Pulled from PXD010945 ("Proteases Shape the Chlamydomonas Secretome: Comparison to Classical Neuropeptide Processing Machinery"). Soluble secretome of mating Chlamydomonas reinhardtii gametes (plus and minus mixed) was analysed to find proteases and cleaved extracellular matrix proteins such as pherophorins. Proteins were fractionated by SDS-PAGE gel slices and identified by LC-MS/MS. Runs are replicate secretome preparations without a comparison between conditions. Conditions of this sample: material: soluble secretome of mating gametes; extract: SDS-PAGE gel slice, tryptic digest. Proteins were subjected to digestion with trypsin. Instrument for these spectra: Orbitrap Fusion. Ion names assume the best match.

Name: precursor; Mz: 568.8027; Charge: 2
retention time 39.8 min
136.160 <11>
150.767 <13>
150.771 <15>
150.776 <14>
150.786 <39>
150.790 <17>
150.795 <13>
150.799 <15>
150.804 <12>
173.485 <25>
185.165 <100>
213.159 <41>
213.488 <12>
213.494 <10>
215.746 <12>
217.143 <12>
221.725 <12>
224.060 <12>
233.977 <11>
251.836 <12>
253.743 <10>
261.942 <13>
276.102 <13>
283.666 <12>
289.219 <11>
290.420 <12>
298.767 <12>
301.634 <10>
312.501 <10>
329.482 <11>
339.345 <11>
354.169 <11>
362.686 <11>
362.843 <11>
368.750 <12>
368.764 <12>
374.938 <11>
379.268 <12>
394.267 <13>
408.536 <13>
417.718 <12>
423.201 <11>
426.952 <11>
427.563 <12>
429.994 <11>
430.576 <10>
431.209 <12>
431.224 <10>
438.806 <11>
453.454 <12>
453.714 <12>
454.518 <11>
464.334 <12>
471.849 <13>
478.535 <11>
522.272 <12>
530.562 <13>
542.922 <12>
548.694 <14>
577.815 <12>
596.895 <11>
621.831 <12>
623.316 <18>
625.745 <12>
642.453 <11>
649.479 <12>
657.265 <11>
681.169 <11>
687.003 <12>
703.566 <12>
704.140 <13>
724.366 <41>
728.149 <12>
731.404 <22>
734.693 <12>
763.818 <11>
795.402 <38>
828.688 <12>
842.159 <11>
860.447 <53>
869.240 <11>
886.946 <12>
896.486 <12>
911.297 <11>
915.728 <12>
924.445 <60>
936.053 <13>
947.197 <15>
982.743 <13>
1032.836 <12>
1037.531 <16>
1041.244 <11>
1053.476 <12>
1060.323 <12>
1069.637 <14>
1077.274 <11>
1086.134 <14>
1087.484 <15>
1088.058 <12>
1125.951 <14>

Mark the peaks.
185.165: a2+, 213.159: b2+, 354.169: y6-NH3++, 362.686: y6++, 423.201: y3+, 522.272: y4+, 623.316: y5+, 724.366: y6+, 731.404: y7-CH4SO+, 795.402: y7+, 860.447: y8-CH4SO+, 924.445: y8+, 1037.531: y9+

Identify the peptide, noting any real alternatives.
VLEATTVM[Oxidation]TR
Reliability: 99%